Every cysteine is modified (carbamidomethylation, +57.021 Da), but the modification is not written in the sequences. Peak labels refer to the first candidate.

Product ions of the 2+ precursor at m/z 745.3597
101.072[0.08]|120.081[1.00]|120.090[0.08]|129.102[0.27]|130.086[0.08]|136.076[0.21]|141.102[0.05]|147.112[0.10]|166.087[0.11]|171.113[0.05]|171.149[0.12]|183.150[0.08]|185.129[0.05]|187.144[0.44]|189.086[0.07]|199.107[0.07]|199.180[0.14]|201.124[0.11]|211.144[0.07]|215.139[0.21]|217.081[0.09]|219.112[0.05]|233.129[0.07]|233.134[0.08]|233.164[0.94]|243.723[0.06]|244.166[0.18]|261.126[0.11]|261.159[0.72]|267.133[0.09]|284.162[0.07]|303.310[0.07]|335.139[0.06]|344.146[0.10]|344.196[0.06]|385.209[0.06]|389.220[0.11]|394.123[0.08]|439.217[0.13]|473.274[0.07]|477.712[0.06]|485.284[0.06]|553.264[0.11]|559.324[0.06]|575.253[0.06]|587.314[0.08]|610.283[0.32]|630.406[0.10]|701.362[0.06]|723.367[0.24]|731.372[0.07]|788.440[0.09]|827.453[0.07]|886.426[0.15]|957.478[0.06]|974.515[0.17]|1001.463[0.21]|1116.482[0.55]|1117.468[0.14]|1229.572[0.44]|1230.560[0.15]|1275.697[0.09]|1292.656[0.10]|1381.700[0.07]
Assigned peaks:
120.08,imm F
129.10,y1-18
130.09,y1-17
136.08,imm Y
147.11,y1
171.11,int LG
233.16,a2
261.16,b2
344.15,int IDD
394.12,int DDY
439.22,y3
553.26,y4
610.28,y5
723.37,y6
886.43,y7
1001.46,y8
1116.48,y9
1229.57,y10
Rank 1: FLIDDYLGNYEK
Confidence: very strong
Modifications: none | Precursor mass error: -5.9 ppm | Share of listed intensity explained: 56% | Backbone bonds with an ion: 9 of 11 | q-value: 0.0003 | Neutral mass: 1488.705 Da

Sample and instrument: The protein sample was treated with trypsin for digestion. The fragments were produced by HCD.